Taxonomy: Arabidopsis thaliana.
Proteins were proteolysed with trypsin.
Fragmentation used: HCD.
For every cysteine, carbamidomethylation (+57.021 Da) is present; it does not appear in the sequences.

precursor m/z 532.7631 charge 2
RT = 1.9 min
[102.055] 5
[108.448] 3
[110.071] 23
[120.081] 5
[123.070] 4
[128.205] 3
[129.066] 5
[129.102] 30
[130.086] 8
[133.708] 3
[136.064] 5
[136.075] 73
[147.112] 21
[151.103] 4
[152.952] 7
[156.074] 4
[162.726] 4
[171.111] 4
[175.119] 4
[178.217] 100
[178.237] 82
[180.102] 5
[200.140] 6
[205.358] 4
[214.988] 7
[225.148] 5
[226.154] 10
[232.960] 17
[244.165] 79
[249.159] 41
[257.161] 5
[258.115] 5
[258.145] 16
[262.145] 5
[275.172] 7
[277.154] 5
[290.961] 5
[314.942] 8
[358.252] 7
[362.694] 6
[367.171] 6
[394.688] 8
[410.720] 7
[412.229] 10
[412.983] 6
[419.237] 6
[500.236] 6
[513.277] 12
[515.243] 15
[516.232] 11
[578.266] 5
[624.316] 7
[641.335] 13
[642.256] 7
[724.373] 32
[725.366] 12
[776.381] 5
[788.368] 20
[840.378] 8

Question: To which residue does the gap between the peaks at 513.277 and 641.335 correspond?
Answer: The distance between the peaks is 128.058, which fits the residue mass of glutamine (Q), 128.059.

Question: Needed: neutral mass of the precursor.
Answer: That works out to 1063.512 Da: (m/z − 1.00728) × 2.

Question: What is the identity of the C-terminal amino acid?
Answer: K = lysine.

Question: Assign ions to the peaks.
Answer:
147.112 y1
275.172 y2
412.229 y3
513.277 y4
641.335 y5
788.368 y6
394.688 y6^2
277.154 b2
129.102 y1-H2O
130.086 y1-NH3
257.161 y2-H2O
258.145 y2-NH3
724.373 y6-CH4SO
249.159 a2
367.171 QTH internal
110.071 imm H
136.075 imm Y

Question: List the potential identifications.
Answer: YLM[+15.9949]QTHQK
Certainty: 99%

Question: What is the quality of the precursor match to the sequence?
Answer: The calculated value is m/z 532.7633, and the resulting error is -0.4 ppm.